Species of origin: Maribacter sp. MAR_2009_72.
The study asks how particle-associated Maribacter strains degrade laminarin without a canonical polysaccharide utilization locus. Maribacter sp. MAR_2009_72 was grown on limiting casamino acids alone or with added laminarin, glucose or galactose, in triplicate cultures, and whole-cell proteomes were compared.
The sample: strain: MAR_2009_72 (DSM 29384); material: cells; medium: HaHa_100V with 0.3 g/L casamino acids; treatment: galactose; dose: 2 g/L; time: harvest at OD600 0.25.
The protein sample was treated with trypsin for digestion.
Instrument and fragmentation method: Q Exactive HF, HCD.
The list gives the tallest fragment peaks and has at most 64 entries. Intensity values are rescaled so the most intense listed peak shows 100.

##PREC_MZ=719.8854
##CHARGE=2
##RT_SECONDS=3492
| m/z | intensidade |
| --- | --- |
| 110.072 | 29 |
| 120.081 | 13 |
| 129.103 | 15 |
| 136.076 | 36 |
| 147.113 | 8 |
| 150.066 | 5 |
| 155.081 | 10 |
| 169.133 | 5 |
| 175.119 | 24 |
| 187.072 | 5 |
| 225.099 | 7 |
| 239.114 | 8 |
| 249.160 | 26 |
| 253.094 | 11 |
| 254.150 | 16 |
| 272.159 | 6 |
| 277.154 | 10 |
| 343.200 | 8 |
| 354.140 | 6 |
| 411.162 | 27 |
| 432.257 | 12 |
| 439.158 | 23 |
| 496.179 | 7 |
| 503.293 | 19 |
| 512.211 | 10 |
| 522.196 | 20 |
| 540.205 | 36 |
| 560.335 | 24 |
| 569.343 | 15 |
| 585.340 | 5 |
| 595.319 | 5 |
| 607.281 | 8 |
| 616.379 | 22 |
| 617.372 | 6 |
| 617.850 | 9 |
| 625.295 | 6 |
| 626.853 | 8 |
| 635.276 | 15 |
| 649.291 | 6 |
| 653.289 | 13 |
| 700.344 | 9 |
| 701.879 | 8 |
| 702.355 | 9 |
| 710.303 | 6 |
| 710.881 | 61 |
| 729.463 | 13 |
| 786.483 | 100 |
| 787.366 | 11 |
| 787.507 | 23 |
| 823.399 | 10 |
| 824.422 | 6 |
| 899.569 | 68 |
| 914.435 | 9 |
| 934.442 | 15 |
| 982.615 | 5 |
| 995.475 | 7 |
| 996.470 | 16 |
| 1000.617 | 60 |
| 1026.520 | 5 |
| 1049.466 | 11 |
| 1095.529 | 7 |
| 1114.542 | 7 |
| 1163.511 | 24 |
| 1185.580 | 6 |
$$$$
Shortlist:
1. GEDHTIGLLAGVTR (very strong, 99%)
Molecular formula: C61H103N19O21 | Mass error: -0.9 ppm | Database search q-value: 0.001 | Order not shown by the fragments: G1-E2, G11-T13
Labelled peaks: 110.072 (imm(H)), 175.119 (y1), 187.072 (b2), 225.099 (int(DH-CO)), 239.114 (int(HT)), 253.094 (int(DH)), 254.150 (int(TIG-H2O)), 272.159 (int(TIG)), 354.140 (int(DHT)), 411.162 (a4), 432.257 (y4), 439.158 (b4), 503.293 (y5), 512.211 (a5), 522.196 (b5-H2O), 540.205 (b5), 560.335 (y11-H2O++), 569.343 (y11++), 616.379 (y6), 617.850 (y12-H2O++), 625.295 (a6), 626.853 (y12++), 635.276 (b6-H2O), 653.289 (b6), 710.881 (prec-H2O++), 729.463 (y7), 786.483 (y8), 823.399 (b8), 899.569 (y9), 1000.617 (y10)